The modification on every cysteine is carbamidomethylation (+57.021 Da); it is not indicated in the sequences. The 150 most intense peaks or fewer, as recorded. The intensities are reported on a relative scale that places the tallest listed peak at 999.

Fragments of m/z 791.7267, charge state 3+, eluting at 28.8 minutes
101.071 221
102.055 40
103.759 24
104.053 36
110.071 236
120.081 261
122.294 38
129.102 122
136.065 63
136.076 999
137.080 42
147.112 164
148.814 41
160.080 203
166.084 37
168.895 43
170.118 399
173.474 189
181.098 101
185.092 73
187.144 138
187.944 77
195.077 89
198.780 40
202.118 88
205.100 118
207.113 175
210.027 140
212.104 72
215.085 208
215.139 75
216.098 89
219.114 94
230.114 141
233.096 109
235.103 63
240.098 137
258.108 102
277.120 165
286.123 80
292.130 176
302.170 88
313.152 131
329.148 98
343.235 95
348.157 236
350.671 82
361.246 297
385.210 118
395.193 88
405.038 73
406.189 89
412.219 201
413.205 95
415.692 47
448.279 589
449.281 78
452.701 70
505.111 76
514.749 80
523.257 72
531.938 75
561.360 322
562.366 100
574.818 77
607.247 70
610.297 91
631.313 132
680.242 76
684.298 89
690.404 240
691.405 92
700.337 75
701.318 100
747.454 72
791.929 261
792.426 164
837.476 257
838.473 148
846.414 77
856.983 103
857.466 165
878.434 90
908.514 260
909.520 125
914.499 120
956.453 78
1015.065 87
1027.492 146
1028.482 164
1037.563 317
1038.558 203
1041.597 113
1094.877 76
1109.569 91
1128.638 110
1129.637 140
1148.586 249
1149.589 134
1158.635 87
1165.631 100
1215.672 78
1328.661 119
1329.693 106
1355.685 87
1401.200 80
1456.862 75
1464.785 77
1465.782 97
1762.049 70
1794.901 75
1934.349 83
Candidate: QTTVSNSQQAYQEAFEISK[+86.0368]K (high)
PTMs: hydroxyisobutyrylation on K19
Share of listed intensity explained: 56%
Bond coverage: 13 of 19
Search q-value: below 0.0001
Protein: 14-3-3 protein beta/alpha (Ywhab, Q9CQV8)
Position in protein: 141-160
Order taken from the database: Q1-T2, T3-N6, S7-Q8, Q9-A10
Peak annotations: 101.07: a(1); 102.06: imm E; 120.08: imm F; 129.10: y(1)-H2O; 136.08: imm Y; 137.08: imm Y 13C; 147.11: y(1); 202.12: a(2); 212.10: b(2)-H2O; 216.10: int. SQ; 219.11: int. AF; 230.11: b(2); 240.10: int. QE-H2O; 258.11: int. QE; 277.12: int. FE; 292.13: int. YQ; 302.17: int. SK[+86.0368]; 313.15: b(3)-H2O; 329.15: int. QEA; 343.24: y(2)-H2O; 348.16: int. EAF; 361.25: y(2); 412.22: b(4)-H2O; 413.21: b(4)-NH3; 448.28: y(3); 449.28: y(3) 13C; 561.36: y(4); 562.37: y(4) 13C; 631.31: b(6); 690.40: y(5); 691.41: y(5) 13C; 700.34: b(7)-H2O; 701.32: b(7)-NH3; 837.48: y(6); 838.47: y(6) 13C; 846.41: b(8); 908.51: y(7); 909.52: y(7) 13C; 956.45: b(9)-H2O; 1027.49: b(10)-H2O; 1028.48: b(10)-NH3; 1037.56: y(8); 1038.56: y(8) 13C; 1148.59: y(9)-NH3; 1149.59: y(9)-NH3 13C; 1165.63: y(9); 1328.66: y(10)

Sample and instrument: The sample analysed here came from Mus musculus. The proteins were cleaved with trypsin. Mass spectrometer: Q Exactive Plus. Fragmentation method: HCD.